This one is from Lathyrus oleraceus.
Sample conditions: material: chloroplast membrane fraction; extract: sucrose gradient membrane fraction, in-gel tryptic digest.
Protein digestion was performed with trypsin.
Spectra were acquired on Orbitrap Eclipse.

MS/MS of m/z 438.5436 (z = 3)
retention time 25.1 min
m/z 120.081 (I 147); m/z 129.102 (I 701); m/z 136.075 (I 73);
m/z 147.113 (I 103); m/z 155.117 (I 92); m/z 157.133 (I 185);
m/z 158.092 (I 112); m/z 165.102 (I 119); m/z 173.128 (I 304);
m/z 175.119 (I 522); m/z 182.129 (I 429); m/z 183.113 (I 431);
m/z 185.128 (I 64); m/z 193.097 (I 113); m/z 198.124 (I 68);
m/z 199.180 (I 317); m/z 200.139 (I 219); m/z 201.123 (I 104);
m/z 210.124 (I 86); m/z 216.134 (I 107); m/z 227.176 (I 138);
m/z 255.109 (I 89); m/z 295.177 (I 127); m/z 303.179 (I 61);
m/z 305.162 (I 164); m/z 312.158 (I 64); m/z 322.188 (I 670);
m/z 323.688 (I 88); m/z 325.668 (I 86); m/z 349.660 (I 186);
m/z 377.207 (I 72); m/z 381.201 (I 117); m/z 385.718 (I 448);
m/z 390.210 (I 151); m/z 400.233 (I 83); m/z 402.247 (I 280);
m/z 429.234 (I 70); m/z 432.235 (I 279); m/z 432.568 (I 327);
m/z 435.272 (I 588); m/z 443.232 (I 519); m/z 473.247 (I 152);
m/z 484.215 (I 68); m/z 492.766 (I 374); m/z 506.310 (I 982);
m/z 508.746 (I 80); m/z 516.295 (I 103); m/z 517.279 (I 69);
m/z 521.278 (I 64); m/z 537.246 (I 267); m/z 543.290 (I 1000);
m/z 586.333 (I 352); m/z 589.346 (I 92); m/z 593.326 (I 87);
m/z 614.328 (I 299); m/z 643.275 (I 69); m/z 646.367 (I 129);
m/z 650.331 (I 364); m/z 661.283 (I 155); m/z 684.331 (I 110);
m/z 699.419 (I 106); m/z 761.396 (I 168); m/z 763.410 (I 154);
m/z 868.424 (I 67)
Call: SKDGTN[Deamidated]GM[Oxidation]AIFR
Match probability: 0.95
Other contenders: none
Calculated mass: 1312.6082 Da | Precursor mass error: +0.6 ppm | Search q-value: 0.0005 | Protein: Photosystem II reaction center Psb28 protein (KIW84_061754, A0A9D5A4L6) | Location: 94-105 | Organism: Pisum sativum
Interpreted peaks:
m/z 120.081 (I 147) <imm. F>; m/z 129.102 (I 701) <?>; m/z 136.075 (I 73) <?>;
m/z 147.113 (I 103) <?>; m/z 155.117 (I 92) <?>; m/z 157.133 (I 185) <?>;
m/z 158.092 (I 112) <y1-NH3>; m/z 165.102 (I 119) <?>; m/z 173.128 (I 304) <?>;
m/z 175.119 (I 522) <y1>; m/z 182.129 (I 429) <?>; m/z 183.113 (I 431) <?>;
m/z 185.128 (I 64) <?>; m/z 193.097 (I 113) <?>; m/z 198.124 (I 68) <b2-H2O>;
m/z 199.180 (I 317) <?>; m/z 200.139 (I 219) <?>; m/z 201.123 (I 104) <?>;
m/z 210.124 (I 86) <?>; m/z 216.134 (I 107) <b2>; m/z 227.176 (I 138) <?>;
m/z 255.109 (I 89) <?>; m/z 295.177 (I 127) <?>; m/z 303.179 (I 61) <?>;
m/z 305.162 (I 164) <y2-NH3>; m/z 312.158 (I 64) <?>; m/z 322.188 (I 670) <y2>;
m/z 323.688 (I 88) <?>; m/z 325.668 (I 86) <?>; m/z 349.660 (I 186) <?>;
m/z 377.207 (I 72) <?>; m/z 381.201 (I 117) <?>; m/z 385.718 (I 448) <?>;
m/z 390.210 (I 151) <?>; m/z 400.233 (I 83) <?>; m/z 402.247 (I 280) <?>;
m/z 429.234 (I 70) <?>; m/z 432.235 (I 279) <?>; m/z 432.568 (I 327) <?>;
m/z 435.272 (I 588) <y3>; m/z 443.232 (I 519) <?>; m/z 473.247 (I 152) <?>;
m/z 484.215 (I 68) <?>; m/z 492.766 (I 374) <?>; m/z 506.310 (I 982) <y4>;
m/z 508.746 (I 80) <?>; m/z 516.295 (I 103) <?>; m/z 517.279 (I 69) <?>;
m/z 521.278 (I 64) <?>; m/z 537.246 (I 267) <?>; m/z 543.290 (I 1000) <?>;
m/z 586.333 (I 352) <?>; m/z 589.346 (I 92) <y5-CH4SO>; m/z 593.326 (I 87) <?>;
m/z 614.328 (I 299) <?>; m/z 643.275 (I 69) <b7-H2O>; m/z 646.367 (I 129) <y6-CH4SO>;
m/z 650.331 (I 364) <?>; m/z 661.283 (I 155) <b7>; m/z 684.331 (I 110) <?>;
m/z 699.419 (I 106) <?>; m/z 761.396 (I 168) <y7-CH4SO>; m/z 763.410 (I 154) <?>;
m/z 868.424 (I 67) <?>